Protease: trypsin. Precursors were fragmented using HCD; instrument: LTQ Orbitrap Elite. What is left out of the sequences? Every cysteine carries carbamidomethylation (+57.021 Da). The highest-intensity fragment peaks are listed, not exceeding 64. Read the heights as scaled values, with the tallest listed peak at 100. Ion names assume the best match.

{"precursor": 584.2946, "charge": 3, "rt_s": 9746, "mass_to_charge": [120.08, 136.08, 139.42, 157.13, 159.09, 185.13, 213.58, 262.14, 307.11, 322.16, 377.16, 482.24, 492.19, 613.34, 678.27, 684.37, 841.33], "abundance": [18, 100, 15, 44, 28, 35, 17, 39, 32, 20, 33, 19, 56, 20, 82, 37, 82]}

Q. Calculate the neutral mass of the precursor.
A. Take the m/z, subtract 1.00728, multiply what remains by 3, and you get 1749.862 Da.

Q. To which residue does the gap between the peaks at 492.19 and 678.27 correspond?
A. The two peaks differ by 186.08; this matches tryptophan (W), residue mass 186.08.

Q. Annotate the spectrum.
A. y2 +DK (262.14), y3 +D (377.16), y4 +D (492.19), y5 +W (678.27), y6 +Y (841.33), b2 +AL (185.13), b5 +EWL (613.34), b6 +A (684.37), b4-H2O (482.24), a2 (157.13), Imm-Y (136.08), Imm-W (159.09)

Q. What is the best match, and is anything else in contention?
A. ALEWLALIYWDDDK
Chance of being right: 0.99